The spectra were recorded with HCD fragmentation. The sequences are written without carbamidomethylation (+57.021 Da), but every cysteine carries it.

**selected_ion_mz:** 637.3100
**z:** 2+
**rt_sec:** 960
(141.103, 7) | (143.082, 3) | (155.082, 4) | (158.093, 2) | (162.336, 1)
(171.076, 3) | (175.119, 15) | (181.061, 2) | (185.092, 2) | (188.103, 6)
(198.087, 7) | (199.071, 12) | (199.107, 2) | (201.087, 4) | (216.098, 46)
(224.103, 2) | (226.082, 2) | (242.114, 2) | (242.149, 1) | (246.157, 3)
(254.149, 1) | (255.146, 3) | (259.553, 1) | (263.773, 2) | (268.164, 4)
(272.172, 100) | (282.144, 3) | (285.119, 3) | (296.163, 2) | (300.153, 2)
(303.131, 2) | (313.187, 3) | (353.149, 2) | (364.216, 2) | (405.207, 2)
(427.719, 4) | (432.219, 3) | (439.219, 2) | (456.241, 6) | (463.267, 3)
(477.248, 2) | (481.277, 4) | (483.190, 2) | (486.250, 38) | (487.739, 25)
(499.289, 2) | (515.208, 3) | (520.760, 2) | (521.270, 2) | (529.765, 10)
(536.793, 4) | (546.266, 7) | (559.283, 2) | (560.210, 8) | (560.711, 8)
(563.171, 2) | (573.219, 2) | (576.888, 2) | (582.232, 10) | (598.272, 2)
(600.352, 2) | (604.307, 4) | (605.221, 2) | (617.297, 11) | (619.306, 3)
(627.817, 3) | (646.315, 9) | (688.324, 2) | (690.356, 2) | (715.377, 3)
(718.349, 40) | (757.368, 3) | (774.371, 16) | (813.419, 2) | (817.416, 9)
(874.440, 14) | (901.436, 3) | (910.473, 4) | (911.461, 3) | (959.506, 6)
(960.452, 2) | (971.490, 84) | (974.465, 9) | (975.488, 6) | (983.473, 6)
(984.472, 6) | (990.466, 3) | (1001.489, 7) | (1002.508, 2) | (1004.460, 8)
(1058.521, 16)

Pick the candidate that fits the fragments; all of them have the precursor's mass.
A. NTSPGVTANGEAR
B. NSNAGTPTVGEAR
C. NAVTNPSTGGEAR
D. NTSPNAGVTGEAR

NTSPGVTANGEAR, option A. Match counts for b and y ions: 14 for A, 3 for B, 4 for C and 10 for D.

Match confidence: high
Annotation:
- PG internal, 155.082
- y1-17, 158.093
- y1, 175.119
- SP internal, 185.092
- a2, 188.103
- b2-18, 198.087
- b2-17, 199.071
- EA internal, 201.087
- b2, 216.098
- SPG-18 internal, 224.103
- SPG internal, 242.114
- y2, 246.157
- PGV internal, 254.149
- b3-18, 285.119
- b3, 303.131
- y4, 432.219
- y10-18(2+), 477.248
- y10(2+), 486.250
- y11-18(2+), 520.760
- y11(2+), 529.765
- y5, 546.266
- y6, 617.297
- y7, 718.349
- y8, 817.416
- y9, 874.440
- y10, 971.490
- y11, 1058.521